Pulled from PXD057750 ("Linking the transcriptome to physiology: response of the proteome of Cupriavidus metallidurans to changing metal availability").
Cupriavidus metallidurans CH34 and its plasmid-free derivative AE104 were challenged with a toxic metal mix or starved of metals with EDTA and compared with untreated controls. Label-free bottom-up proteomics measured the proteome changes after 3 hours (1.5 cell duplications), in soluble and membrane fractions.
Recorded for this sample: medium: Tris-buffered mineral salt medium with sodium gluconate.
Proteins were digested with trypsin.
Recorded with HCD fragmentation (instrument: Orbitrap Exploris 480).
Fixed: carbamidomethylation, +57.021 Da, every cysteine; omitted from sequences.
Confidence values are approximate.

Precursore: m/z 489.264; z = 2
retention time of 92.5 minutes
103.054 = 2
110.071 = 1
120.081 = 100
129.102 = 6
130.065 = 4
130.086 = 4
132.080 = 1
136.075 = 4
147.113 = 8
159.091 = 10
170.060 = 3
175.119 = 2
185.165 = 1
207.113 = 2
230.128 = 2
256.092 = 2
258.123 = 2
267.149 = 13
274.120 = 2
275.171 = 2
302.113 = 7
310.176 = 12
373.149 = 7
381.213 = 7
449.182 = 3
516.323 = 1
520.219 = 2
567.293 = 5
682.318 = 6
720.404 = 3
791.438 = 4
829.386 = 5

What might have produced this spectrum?
WAGFEVLR (confidence 98%)

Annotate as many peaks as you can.
y1+ 175.119
y6+ 720.404
y7+ 791.438
b2+ 258.123
a2+ 230.128
immonium F 120.081
immonium W 159.091
Probably mixed in: FFDWAYK, charge 2, m/z 488.73; its peaks: y1+ 147.113, y2+ 310.176, y3+ 381.213, y4+ 567.293, y5+ 682.318, y6+ 829.386